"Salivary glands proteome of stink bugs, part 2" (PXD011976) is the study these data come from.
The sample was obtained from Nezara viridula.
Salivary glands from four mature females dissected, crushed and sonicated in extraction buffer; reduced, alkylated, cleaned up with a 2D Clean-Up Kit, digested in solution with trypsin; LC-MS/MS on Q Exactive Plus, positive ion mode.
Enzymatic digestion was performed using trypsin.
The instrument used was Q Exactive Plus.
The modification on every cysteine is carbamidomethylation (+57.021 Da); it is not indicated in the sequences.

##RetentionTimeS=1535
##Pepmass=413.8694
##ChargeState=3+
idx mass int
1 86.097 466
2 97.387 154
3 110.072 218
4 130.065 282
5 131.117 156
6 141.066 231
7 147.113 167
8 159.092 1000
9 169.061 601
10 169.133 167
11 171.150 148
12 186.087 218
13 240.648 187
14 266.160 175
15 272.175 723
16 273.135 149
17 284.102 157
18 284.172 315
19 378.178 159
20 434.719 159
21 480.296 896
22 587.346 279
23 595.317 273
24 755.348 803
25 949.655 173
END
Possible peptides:
#1 ANWICDPVHK	99%
Calculated mass: 1238.5866 Da
Precursor mass error: -0.2 ppm
Cleavages seen: 7 of 9
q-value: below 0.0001
Taxon: Nezara viridula
Precursor neutral mass: 1238.586 Da
Peaks accounted for: 159.092 [immonium W], 480.296 [y4], 755.348 [y6], 169.061 [b2-NH3], 86.097 [immonium L/I], 284.172 [y2], 595.317 [y5], 110.072 [immonium H], 186.087 [b2], 240.648 [y4++], 266.160 [y2-H2O], 147.113 [y1], 434.719 [y7++], 378.178 [y6++]